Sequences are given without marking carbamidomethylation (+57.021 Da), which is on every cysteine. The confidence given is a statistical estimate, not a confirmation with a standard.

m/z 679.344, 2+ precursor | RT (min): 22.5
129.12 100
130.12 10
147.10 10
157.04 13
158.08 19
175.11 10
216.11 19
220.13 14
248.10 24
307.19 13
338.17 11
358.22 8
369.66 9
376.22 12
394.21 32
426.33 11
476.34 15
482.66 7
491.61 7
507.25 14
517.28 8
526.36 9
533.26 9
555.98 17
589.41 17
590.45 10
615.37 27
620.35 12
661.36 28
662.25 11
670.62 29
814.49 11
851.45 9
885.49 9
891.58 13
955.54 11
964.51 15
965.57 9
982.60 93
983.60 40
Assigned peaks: {"129.12": "y(1)-H2O", "147.10": "y(1)", "220.13": "a(2)", "248.10": "b(2)", "307.19": "y(2)", "358.22": "b(3)-H2O", "369.66": "b(7)++", "376.22": "b(3)", "394.21": "y(3)", "426.33": "b(8)++", "491.61": "y(9)++", "507.25": "y(4)", "517.28": "b(10)-H2O++", "526.36": "b(5)-H2O or b(10)++", "555.98": "y(10)++", "620.35": "y(5)", "670.62": "precursor-H2O++", "814.49": "y(7)", "851.45": "b(8)", "885.49": "y(8)", "964.51": "b(9)", "965.57": "b(9) M+1", "982.60": "y(9)", "983.60": "y(9) M+1"}
Top hit: CSKPAGHLISCK (confidence 0.99)
Mods: only the fixed ones | Molecular formula: C56H96N18O17S2 | Intensity explained: 69% | Cleavages seen: 9 of 11 | Protein's organism: Trypanosoma brucei | Order not shown by the fragments: C1-S2, G6-H7

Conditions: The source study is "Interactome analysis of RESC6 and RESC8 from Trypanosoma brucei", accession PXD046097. Organism of origin: Trypanosoma brucei. Conditions of this sample: strain: procyclic form 29-13; material: mitochondrial extract; extract: streptavidin pulldown of biotinylated proteins; genotype: RESC6-TurboID, RESC14 RNAi. The proteins were cleaved with trypsin. MS2 spectra: HCD, acquired on Orbitrap Fusion Lumos. Fragment m/z values are accurate only to about 0.5.